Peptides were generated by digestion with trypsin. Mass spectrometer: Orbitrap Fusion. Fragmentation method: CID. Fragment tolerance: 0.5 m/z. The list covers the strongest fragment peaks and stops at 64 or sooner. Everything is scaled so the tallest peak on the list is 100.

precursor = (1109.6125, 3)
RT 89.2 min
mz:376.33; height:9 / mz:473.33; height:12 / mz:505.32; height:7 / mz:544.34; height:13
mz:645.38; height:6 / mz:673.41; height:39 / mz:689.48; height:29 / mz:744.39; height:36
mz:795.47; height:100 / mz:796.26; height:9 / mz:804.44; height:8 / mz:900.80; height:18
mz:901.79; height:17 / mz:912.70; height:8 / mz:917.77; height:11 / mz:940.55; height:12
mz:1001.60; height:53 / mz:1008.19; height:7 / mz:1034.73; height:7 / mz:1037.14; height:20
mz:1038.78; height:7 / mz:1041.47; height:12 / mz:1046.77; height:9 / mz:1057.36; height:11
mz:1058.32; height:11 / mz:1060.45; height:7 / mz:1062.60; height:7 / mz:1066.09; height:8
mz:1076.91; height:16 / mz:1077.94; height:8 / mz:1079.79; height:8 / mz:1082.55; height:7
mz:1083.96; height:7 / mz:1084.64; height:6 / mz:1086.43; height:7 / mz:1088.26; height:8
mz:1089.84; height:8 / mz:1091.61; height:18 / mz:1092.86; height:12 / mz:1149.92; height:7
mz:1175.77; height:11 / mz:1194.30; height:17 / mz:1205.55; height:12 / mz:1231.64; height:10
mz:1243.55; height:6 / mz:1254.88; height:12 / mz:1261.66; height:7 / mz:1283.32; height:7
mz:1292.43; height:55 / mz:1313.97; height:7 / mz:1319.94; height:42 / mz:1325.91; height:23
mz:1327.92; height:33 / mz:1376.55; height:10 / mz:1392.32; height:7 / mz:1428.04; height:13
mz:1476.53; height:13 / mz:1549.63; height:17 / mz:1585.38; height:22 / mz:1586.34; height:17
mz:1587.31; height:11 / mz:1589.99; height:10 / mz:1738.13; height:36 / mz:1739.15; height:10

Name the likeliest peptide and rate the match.
(tmt)-SGVAEAPVGSK(ac)APSIDGK(tmt)EELDLAEK(tmt) [near certain, 99%]

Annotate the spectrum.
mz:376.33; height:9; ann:y1 / mz:473.33; height:12; ann:b3 / mz:505.32; height:7; ann:y2 / mz:544.34; height:13; ann:b4
mz:645.38; height:6; ann:a5 / mz:673.41; height:39; ann:b5 / mz:689.48; height:29; ann:y4 / mz:744.39; height:36; ann:b6
mz:795.47; height:100; ann:y10++ / mz:796.26; height:9; ann:? / mz:804.44; height:8; ann:y5 / mz:900.80; height:18; ann:?
mz:901.79; height:17; ann:? / mz:912.70; height:8; ann:? / mz:917.77; height:11; ann:? / mz:940.55; height:12; ann:b8
mz:1001.60; height:53; ann:y14++ / mz:1008.19; height:7; ann:? / mz:1034.73; height:7; ann:? / mz:1037.14; height:20; ann:y15++
mz:1038.78; height:7; ann:? / mz:1041.47; height:12; ann:? / mz:1046.77; height:9; ann:y7 / mz:1057.36; height:11; ann:?
mz:1058.32; height:11; ann:? / mz:1060.45; height:7; ann:? / mz:1062.60; height:7; ann:? / mz:1066.09; height:8; ann:?
mz:1076.91; height:16; ann:b18++ / mz:1077.94; height:8; ann:? / mz:1079.79; height:8; ann:? / mz:1082.55; height:7; ann:?
mz:1083.96; height:7; ann:? / mz:1084.64; height:6; ann:b10 / mz:1086.43; height:7; ann:? / mz:1088.26; height:8; ann:?
mz:1089.84; height:8; ann:? / mz:1091.61; height:18; ann:? / mz:1092.86; height:12; ann:? / mz:1149.92; height:7; ann:?
mz:1175.77; height:11; ann:y8 / mz:1194.30; height:17; ann:y18++ / mz:1205.55; height:12; ann:b20++ / mz:1231.64; height:10; ann:?
mz:1243.55; height:6; ann:y19++ / mz:1254.88; height:12; ann:? / mz:1261.66; height:7; ann:? / mz:1283.32; height:7; ann:y20-H2O++
mz:1292.43; height:55; ann:y20++ / mz:1313.97; height:7; ann:? / mz:1319.94; height:42; ann:b22++ / mz:1325.91; height:23; ann:?
mz:1327.92; height:33; ann:y21++ / mz:1376.55; height:10; ann:b23++ / mz:1392.32; height:7; ann:y22++ / mz:1428.04; height:13; ann:y23++
mz:1476.53; height:13; ann:b25++ / mz:1549.63; height:17; ann:? / mz:1585.38; height:22; ann:? / mz:1586.34; height:17; ann:?
mz:1587.31; height:11; ann:? / mz:1589.99; height:10; ann:y10 / mz:1738.13; height:36; ann:b16 / mz:1739.15; height:10; ann:b16 isotope